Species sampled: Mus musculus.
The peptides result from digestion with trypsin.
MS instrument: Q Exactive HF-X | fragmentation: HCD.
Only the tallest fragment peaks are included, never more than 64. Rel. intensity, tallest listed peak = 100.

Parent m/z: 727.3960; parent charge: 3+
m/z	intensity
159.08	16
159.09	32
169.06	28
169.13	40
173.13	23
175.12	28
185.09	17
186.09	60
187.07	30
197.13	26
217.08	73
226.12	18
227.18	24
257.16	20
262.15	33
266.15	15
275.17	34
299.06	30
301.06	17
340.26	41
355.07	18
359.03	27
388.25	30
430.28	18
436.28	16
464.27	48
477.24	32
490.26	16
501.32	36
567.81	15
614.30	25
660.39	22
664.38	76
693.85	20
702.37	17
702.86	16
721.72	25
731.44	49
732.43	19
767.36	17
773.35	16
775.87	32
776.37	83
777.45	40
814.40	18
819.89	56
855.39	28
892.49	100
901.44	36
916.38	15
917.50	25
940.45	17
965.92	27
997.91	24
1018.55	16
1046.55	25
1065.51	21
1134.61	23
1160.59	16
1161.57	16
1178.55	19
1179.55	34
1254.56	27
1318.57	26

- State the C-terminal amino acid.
  R = arginine.

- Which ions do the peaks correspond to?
  175.12 (y1), 430.28 (y4), 501.32 (y5), 664.38 (y6), 777.45 (y7), 892.49 (y8), 1134.61 (y10), 567.81 (y10++), 464.27 (b4), 660.39 (b6), 731.44 (b7), 917.50 (b8), 1046.55 (b9), 1160.59 (b10), 702.37 (b12++), 693.85 (b12-NH3++), 436.28 (a4), 721.72 (parent-NH3+++), 159.09 (imm. W)

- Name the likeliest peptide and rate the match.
  GRHIPVAWENKDIYAAAIR, 0.99

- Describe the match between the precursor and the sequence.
  Theoretical m/z = 727.3956, thus error = +0.5 ppm.

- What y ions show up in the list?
  y1, y4, y5, y6, y7, y8 and y10.

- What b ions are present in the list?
  b4, b6, b7, b8, b9, b10 and b12.

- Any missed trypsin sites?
  2 left uncut: after R2 and K11.